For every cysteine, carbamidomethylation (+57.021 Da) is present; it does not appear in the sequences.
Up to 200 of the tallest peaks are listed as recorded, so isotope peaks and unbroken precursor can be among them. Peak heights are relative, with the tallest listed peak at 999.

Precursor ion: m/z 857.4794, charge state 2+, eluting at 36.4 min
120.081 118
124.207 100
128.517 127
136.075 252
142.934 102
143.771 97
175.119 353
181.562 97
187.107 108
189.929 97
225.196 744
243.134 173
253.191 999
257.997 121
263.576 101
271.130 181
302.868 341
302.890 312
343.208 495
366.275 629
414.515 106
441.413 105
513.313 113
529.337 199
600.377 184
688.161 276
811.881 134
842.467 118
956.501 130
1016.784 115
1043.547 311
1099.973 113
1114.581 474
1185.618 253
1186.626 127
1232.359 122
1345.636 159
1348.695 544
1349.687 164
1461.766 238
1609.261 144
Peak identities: y1 175.119, y3 343.208, y5 513.313, y8 842.467, y10 1043.547, y11 1114.581, y12 1185.618, y13 1348.695, y14 1461.766, b2 253.191, b3 366.275, b4 529.337, b5 600.377, a2 225.196, LE internal 243.134, immonium Y 136.075, y12 M+1 1186.626, y13 M+1 1349.687
What it could be: {"(+26.02)-LLIYAASNLESGIPAR": 0.85}
Monoisotopic mass: 1712.9461 Da
Error: -1.1 ppm
Intensity explained: 66%
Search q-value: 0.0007
Observed mass: 1712.944 Da
Order not fixed by the main ion series: L1-L2, S7-N8, L9-S11, G12-I13, P14-A15

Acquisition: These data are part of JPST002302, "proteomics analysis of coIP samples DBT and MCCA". In terms of species, the sample is from Mus musculus. Heart lysates in RIPA buffer immunoprecipitated with anti-DBT, anti-MCCA or IgG on protein G beads; tryptic peptides analysed label-free by nanoLC C18 on Q Exactive HF, positive ESI, data-dependent acquisition. The sample: genotype: wild type; treatment: IgG control pull-down. Proteins were subjected to digestion with trypsin. Fragment ions were generated by HCD.